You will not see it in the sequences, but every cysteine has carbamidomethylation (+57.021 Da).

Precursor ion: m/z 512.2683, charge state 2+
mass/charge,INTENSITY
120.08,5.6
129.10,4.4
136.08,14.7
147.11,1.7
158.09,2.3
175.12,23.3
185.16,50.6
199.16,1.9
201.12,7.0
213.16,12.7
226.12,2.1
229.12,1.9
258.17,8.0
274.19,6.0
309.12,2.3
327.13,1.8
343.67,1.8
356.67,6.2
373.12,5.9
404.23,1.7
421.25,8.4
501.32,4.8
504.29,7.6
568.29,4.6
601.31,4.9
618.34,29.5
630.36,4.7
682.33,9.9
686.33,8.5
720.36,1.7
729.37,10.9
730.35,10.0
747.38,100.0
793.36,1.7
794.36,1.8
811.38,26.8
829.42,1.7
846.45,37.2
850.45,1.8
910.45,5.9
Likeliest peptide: IVENM[Oxidation]FVR [very high]
PTMs: oxidation on M5; Calculated mass: 1022.5219 Da; Precursor mass error: +0.1 ppm; Explained intensity: 76%; Order not fixed by the main ion series: none
Labelled peaks: F immonium (120.08), y1-NH3 (158.09), y1 (175.12), a2 (185.16), b2 (213.16), y2 (274.19), y3-NH3 (404.23), y3 (421.25), y4-CH4SO (504.29), y4 (568.29), y5-CH4SO (618.34), y5 (682.33), y6-CH4SO (747.38), y6-H2O (793.36), y6-NH3 (794.36), y6 (811.38), y7-CH4SO (846.45), y7 (910.45)

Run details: Digested with trypsin. Instrument | Orbitrap Fusion.